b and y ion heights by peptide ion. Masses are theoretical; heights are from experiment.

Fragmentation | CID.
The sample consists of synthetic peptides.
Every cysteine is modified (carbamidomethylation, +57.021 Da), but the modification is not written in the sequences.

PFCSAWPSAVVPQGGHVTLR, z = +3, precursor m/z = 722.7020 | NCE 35
[
245.128=4% = b2
313.193=5% = y5++
370.214=1% = y7++
389.251=10% = y3
405.159=13% = b3
434.243=3% = y8++
482.770=65% = y9++
488.319=8% = y4
532.304=10% = y10++
563.228=16% = b5
581.838=10% = y11++
617.357=7% = y12++
625.378=5% = y5
660.873=18% = y13++
682.399=8% = y6
709.399=86% = y14++
739.421=12% = y7
749.308=67% = b6
802.439=46% = y15++
837.957=5% = y16++
839.893=7% = b16++
846.360=4% = b7
867.480=10% = y8
881.473=30% = y17++
889.428=17% = b17++
961.489=38% = y18++
964.532=100% = y9
996.493=4% = b19++
1004.429=27% = b9
1063.601=8% = y10
1103.498=18% = b10
1162.669=4% = y11
1202.566=29% = b11
1233.706=1% = y12
1299.619=2% = b12
1417.791=1% = y14
]

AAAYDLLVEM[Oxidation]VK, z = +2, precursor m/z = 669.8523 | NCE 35
[
214.119=4% = b3
246.181=4% = y2
367.709=1% = y6++
377.182=6% = b4
393.217=32% = y3
424.252=1% = y7++
481.765=1% = y8++
492.209=14% = b5
522.259=99% = y4
563.297=7% = y9++
598.815=21% = y10++
605.293=31% = b6
621.328=100% = y5
634.334=2% = y11++
718.377=55% = b7
734.412=68% = y6
817.445=66% = b8
847.496=37% = y7
946.488=27% = b9
962.523=52% = y8
1093.523=11% = b10
1125.586=24% = y9
1192.592=33% = b11
1196.623=11% = y10
1267.660=1% = y11
]

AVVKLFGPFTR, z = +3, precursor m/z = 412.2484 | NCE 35
[
171.113=7% = b2
175.119=1% = y1
212.121=1% = y3++
256.184=1% = b5++
260.648=6% = y4++
270.181=1% = b3
276.167=1% = y2
289.158=2% = y5++
329.718=1% = b6++
358.229=1% = b7++
362.692=1% = y6++
398.276=1% = b4
406.755=1% = b8++
419.235=1% = y7++
423.235=2% = y3
480.289=1% = b9++
483.282=4% = y8++
511.360=1% = b5
520.288=2% = y4
530.813=1% = b10++
532.816=100% = y9++
577.309=1% = y5
582.350=1% = y10++
658.429=1% = b6
715.450=3% = b7
724.378=1% = y6
837.462=1% = y7
959.571=1% = b9
965.557=1% = y8
]

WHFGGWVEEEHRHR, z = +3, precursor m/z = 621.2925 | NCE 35
[
175.119=1% = y1
236.111=1% = b3++
293.132=1% = b5++
303.173=4% = y4++
312.178=1% = y2
324.146=18% = b2
367.694=2% = y5++
386.172=1% = b6++
432.215=4% = y6++
468.279=1% = y3
471.214=6% = b3
496.736=1% = y7++
500.227=1% = b8++
528.235=1% = b4
546.271=1% = y8++
585.257=1% = b5
605.338=1% = y4
629.270=1% = b10++
639.310=1% = y9++
667.821=3% = y10++
696.332=23% = y11++
697.799=5% = b11++
734.380=1% = y5
769.866=100% = y12++
771.336=7% = b6
775.850=1% = b12++
838.395=5% = y13++
844.379=3% = b13++
863.423=1% = y6
870.405=1% = b7
992.466=1% = y7
999.447=1% = b8
1091.534=1% = y8
1128.490=1% = b9
1257.532=1% = b10
1277.613=1% = y9
1391.656=1% = y11
1394.591=1% = b11
1550.692=1% = b12
]

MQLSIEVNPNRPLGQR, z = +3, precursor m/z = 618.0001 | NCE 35
[
175.119=1% = y1
237.145=1% = y4++
260.106=10% = b2
303.178=1% = y2
360.199=1% = y3
373.190=5% = b3
420.744=1% = y7++
460.222=2% = b4
469.270=4% = y8++
473.283=1% = y4
526.291=5% = y9++
570.336=1% = y5
573.307=2% = b5
575.826=5% = y10++
640.347=17% = y11++
641.832=2% = b11++
690.359=1% = b12++
696.889=14% = y12++
702.349=2% = b6
726.437=1% = y6
740.405=46% = y13++
775.411=1% = b14++
796.947=100% = y14++
801.417=1% = b7
839.441=1% = b15++
840.480=1% = y7
860.976=9% = y15++
915.460=1% = b8
937.533=1% = y8
1012.513=1% = b9
1051.576=1% = y9
1126.556=1% = b10
1150.644=1% = y10
1379.710=1% = b12
1392.771=1% = y12
]

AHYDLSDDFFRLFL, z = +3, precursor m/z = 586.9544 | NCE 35
[
186.587=1% = b3++
209.103=1% = b2
244.100=1% = b4++
279.170=6% = y2
300.642=1% = b5++
344.158=1% = b6++
348.216=1% = y5++
372.167=1% = b3
392.254=2% = y3
401.672=1% = b7++
421.750=5% = y6++
459.185=4% = b8++
487.194=2% = b4
536.777=2% = y8++
548.355=5% = y4
580.293=1% = y9++
600.278=1% = b5
606.254=4% = b10++
684.304=14% = b11++
687.310=2% = b6
694.348=1% = y11++
695.424=16% = y5
740.846=68% = b12++
775.880=1% = y12++
802.337=2% = b7
814.381=100% = b13++
842.492=3% = y6
844.409=1% = y13++
917.364=6% = b8
957.519=1% = y7
1064.432=1% = b9
1072.546=1% = y8
1159.578=1% = y9
1211.500=1% = b10
1272.662=1% = y10
1367.601=1% = b11
1480.686=1% = b12
]

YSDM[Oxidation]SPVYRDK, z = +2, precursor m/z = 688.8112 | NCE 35
[
251.103=4% = b2
262.140=3% = y2
366.130=11% = b3
389.216=6% = y6++
418.241=21% = y3
432.732=2% = y7++
506.250=65% = y8++
513.165=7% = b4
558.245=1% = b9++
563.763=64% = y9++
581.304=31% = y4
600.197=7% = b5
607.280=43% = y10++
615.758=7% = b10++
680.373=48% = y5
697.250=1% = b6
777.425=100% = y6
796.318=5% = b7
864.457=38% = y7
959.382=3% = b8
1011.493=13% = y8
1115.483=8% = b9
1126.520=7% = y9
1213.552=3% = y10
1230.510=19% = b10
]